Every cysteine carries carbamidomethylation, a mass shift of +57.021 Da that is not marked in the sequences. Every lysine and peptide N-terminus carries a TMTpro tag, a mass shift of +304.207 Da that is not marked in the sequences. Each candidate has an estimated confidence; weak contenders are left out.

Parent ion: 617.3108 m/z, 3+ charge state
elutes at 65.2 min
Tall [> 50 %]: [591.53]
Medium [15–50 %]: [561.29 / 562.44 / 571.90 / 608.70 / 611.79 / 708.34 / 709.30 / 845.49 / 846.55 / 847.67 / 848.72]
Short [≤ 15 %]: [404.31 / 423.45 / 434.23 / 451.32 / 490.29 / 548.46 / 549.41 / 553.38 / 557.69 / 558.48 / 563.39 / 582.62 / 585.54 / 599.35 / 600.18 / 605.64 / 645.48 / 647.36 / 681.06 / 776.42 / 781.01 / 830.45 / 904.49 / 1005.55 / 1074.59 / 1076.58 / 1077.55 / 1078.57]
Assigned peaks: 490.29 (y4), 561.29 (y5 +A), 708.34 (y6 +F), 845.49 (y7 +H), 423.45 (y7++), 1074.59 (y9 +QT), 434.23 (b1 +E), 647.36 (b3 +VN), 776.42 (b4 +E), 904.49 (b5 +Q), 1005.55 (b6 +T), 571.90 (b7++ +H), 645.48 (b8++ +F), 681.06 (b9++ +A), 781.01 (b11-H2O++)
Rank 1: EVNEQTHFASMPR (near certain, 99%)
PTMs: only the fixed ones
Molecular formula: C73[13C]7H125N21[15N]2O25S
Error: -0.4 ppm
Share of listed intensity explained: 34%
Bonds covered: 8 of 12
From protein: NF-kappa-B-repressing factor (NKRF, O15226)
Position in protein: 82-94
Taxon: Homo sapiens

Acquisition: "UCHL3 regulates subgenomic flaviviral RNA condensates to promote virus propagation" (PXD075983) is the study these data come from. Taxonomy: Homo sapiens. Sample conditions: strain: HEK293; material: streptavidin pulldown of cell lysate; extract: biotinylated proteins (BASU proximity labelling, streptavidin enrichment); mixed conditions: ZIKV sfRNA-BoxB or control RNA motif, Zika virus or mock infection. The proteins underwent trypsin digestion. Spectra were recorded on Q Exactive HF using CID fragmentation. Low-resolution MS/MS; allow 0.5 m/z on fragment masses.